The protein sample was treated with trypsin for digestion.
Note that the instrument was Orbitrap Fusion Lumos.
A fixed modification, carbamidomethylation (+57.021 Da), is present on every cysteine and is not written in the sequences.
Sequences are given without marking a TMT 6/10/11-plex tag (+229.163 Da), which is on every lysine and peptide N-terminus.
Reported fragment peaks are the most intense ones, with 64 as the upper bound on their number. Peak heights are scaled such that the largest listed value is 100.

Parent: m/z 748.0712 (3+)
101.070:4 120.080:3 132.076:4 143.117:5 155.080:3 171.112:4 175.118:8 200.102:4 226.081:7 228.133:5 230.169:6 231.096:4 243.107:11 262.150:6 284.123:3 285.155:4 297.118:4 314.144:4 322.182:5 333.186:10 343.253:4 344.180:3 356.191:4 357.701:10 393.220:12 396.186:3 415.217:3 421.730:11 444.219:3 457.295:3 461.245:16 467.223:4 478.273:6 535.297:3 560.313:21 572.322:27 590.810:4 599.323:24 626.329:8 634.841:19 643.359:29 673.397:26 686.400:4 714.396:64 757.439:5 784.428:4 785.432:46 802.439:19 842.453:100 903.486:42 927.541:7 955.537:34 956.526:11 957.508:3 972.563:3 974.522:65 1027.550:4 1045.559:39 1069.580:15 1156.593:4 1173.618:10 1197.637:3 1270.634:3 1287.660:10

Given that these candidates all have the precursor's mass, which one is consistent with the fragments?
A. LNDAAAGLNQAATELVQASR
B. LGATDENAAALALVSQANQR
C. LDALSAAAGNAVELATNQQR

The answer is A. Matching the b and y ions to the spectrum gives 22 for A, 2 for B and 2 for C.

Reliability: confident
Annotated peaks: 175.118 y1, 262.150 y2, 333.186 y3, 461.245 y4, 560.313 y5, 673.397 y6, 802.439 y7, 903.486 y8, 974.522 y9, 1045.559 y10, 1173.618 y11, 1287.660 y12, 343.253 b1, 457.295 b2, 572.322 b3, 643.359 b4, 714.396 b5, 785.432 b6, 842.453 b7, 955.537 b8, 1069.580 b9, 1197.637 b10, 444.219 y4-NH3, 784.428 y7-H2O, 1027.550 y10-H2O, 1156.593 y11-NH3, 1270.634 y12-NH3, 626.329 b4-NH3, 686.400 a5, 757.439 a6, 927.541 a8, 143.117 GL-CO internal, 171.112 GL internal, 200.102 QA internal, 228.133 LN internal, 231.096 TE internal, 243.107 NQ internal, 285.155 GLN internal, 314.144 NQA internal, 344.180 TEL internal, 356.191 LNQ internal, 415.217 ATEL internal, 101.070 imm Q, 230.169 tag ion